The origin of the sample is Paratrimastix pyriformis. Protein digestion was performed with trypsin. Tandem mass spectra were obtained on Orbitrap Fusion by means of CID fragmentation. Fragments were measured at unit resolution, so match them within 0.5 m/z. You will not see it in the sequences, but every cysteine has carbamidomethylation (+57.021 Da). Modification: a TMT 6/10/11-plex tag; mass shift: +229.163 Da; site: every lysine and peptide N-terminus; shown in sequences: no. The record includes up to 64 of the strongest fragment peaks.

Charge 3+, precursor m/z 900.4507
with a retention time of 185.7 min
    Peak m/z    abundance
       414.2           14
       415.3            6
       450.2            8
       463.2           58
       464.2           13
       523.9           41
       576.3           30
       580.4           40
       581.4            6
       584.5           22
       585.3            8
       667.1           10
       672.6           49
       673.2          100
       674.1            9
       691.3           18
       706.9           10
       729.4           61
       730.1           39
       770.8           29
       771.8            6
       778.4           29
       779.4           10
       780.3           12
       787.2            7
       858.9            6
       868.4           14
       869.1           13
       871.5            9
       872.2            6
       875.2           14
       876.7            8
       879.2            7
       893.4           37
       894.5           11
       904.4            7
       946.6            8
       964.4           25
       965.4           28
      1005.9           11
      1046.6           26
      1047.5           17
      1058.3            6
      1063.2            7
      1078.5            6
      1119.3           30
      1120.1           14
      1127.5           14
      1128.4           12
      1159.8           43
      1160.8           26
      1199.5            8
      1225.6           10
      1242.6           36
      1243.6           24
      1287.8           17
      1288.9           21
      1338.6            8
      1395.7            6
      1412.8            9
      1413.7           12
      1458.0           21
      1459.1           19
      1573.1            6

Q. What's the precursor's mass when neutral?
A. 2698.330 Da, calculated as (m/z − 1.00728) × 3.

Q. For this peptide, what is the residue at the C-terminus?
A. The residue is arginine (R).

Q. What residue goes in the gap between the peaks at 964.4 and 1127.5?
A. Spacing 163.1 -> tyrosine (Y), residue mass 163.1.

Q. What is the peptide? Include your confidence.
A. LAAVWEFIQGIDYADSDICQR (99%)

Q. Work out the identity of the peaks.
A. 673.2: b10^2, 729.4: b11^2, 463.2: y3, 1159.8: b8, 523.9: b7^2, 580.4: b8^2, 893.4: y7, 1242.6: y10, 1119.3: b18^2, 576.3: y4, 778.4: y6, 770.8: y13^2 or b5, 965.4: y16^2, 1160.8: b8 iso1, 1046.6: b7, 964.4: y8, 1243.6: y10 iso1, 584.5: b4, 1458.0: b11, 1459.1: b11 iso1, 691.3: y5, 1287.8: b9, 1047.5: b7 iso1, 1127.5: y9, 414.2: b2, 868.4: b13^2, 464.2: y3 iso1, 1128.4: y9 iso1, 894.5: y7 iso1, 779.4: y6 iso1, 706.9: y12^2, 871.5: a6, 1412.8: y12, 1199.5: b19^2, 585.3: b4 iso1, 1338.6: y11-NH3, 946.6: y8-H2O, 787.2: b12^2, 904.4: b14^2, 1058.3: y17^2, 1395.7: y12-NH3, 1573.1: b12

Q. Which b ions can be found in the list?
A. b2, b4, b7, b8, b9, b10, b11, b12, b13, b14, b18 and b19.

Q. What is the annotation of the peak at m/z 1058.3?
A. The ion y17^2 accounts for m/z 1058.3: the last 17 residues (WEFIQGIDYADSDICQR), charge 2+.

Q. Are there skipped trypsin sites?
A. No site was missed.

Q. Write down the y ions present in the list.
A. y3, y4, y5, y6, y7, y8, y9, y10, y12, y16 and y17.